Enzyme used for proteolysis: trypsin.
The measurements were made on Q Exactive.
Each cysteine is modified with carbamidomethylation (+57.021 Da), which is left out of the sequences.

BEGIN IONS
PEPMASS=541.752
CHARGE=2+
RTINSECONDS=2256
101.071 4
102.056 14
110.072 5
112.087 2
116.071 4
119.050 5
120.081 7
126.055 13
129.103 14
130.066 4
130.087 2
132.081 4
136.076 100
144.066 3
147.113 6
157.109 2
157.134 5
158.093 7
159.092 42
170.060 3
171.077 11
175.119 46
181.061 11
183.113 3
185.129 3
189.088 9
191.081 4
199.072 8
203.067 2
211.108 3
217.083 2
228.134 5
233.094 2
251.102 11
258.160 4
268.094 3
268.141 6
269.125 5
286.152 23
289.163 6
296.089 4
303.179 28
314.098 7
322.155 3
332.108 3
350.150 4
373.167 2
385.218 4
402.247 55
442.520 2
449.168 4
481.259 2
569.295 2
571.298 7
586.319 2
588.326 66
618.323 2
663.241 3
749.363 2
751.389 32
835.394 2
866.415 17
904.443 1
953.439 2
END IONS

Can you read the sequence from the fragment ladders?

The precursor m/z of 541.752 at charge 2+ translates to a neutral mass of 1081.489 Da.

Series: y; read from: C-terminus; start: water plus a proton (19.018):
y1 175.119: +156.101 = R
y2 303.179: +128.060 = Q
y3 402.247: +99.068 = V
y4 588.326: +186.079 = W
y5 751.389: +163.063 = Y
y6 866.415: +115.026 = D
y7 953.439: +87.024 = S
Taking the last y ion from MH+ leaves 129.06 = E

b ions, from the N-terminus, starting at a proton (1.007):
b2 217.083: +216.076 = tentatively D + T, or E + S, order unknown
b3 332.108: +115.025 = D

Spectrum assigned to ESDYWVQR (calc. 1081.483 Da).

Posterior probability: 99%
Fragment assignments: 175.119 [y1 +R]; 303.179 [y2 +Q]; 402.247 [y3 +V]; 588.326 [y4 +W]; 751.389 [y5 +Y]; 866.415 [y6 +D]; 953.439 [y7 +S]; 217.083 [b2 +ES]; 332.108 [b3 +D]; 157.109 [y1-H2O]; 158.093 [y1-NH3]; 286.152 [y2-NH3]; 385.218 [y3-NH3]; 571.298 [y4-NH3]; 199.072 [b2-H2O]; 314.098 [b3-H2O]; 663.241 [b5-H2O]; 102.056 [a1]; 189.088 [a2]; 203.067 [int. SD]; 228.134 [int. VQ]; 322.155 [int. YW-CO]; 350.150 [int. YW]; 101.071 [Q immonium]; 112.087 [R-NH3 immonium]; 136.076 [Y immonium]; 159.092 [W immonium]